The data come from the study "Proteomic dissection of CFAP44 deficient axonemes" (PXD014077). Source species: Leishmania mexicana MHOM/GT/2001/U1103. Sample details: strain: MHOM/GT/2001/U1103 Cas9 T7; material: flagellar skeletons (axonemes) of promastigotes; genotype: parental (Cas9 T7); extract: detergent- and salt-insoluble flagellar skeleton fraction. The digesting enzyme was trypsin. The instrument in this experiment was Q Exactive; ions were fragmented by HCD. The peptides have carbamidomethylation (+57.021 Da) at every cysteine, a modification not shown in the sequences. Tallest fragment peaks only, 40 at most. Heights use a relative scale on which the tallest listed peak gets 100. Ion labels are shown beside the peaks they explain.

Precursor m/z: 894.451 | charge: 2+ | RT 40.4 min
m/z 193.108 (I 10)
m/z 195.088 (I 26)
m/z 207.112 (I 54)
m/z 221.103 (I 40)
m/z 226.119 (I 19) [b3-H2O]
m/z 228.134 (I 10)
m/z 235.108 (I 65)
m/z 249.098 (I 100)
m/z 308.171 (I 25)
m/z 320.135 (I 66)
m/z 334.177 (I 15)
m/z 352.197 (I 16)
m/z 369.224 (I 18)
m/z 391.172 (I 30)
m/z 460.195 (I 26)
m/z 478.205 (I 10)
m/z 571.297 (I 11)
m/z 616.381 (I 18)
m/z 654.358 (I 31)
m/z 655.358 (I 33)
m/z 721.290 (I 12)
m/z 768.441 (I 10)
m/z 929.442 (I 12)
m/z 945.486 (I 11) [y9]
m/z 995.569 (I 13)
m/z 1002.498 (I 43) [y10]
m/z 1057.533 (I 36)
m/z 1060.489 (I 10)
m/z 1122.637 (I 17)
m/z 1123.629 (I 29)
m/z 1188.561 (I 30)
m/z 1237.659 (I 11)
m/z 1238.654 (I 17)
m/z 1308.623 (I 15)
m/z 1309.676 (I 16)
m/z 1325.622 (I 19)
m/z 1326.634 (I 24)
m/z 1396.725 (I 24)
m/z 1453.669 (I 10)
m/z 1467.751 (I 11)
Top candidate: ATAVASAVDGPGPGAYEVR
Reliability: possible
Next best: TPSAAARSGSSSPAATRGR - unlikely
More than one peptide fits the precursor and some of the fragments.
Precursor neutral mass: 1786.887 Da